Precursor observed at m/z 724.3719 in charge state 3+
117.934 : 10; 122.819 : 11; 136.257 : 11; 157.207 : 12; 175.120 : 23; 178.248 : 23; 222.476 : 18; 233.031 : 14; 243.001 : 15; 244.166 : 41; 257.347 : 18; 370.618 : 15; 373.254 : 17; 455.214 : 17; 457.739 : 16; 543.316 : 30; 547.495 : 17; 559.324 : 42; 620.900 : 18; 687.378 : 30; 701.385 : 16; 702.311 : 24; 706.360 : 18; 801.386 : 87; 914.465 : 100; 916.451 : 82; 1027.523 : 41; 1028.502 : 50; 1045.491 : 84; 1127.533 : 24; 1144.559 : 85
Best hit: M[Oxidation]AKPEEVLIVENDQGEVVR (prob. 99%)
Mods: oxidation on M1
Formula: C92H155N25O33S
Calculated mass: 2170.0940 Da
Matched intensity: 63%
Bonds covered: 10 of 18
Source protein: Importin N-terminal domain-containing protein (xpo-1, Q23089)
Organism: Caenorhabditis elegans
Observed mass: 2170.094 Da
Annotated peaks: 175.12 = y1, 373.25 = y3, 455.21 = internal-PEEV, 457.74 = b8^2, 559.32 = y5, 687.38 = y6, 702.31 = b6, 801.39 = b7, 914.47 = b8, 916.45 = y8, 1045.49 = y9, 1127.53 = y10-NH3, 1144.56 = y10

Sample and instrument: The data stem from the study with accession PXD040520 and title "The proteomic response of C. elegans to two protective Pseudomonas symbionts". organism=Caenorhabditis elegans. The sample: material: whole body; genotype: wild type; treatment: Escherichia coli OP50 (control); time: 12 h post L4 (young adult); medium: peptone-free medium plates. The protease here was trypsin. Setup: Orbitrap Fusion Lumos, HCD.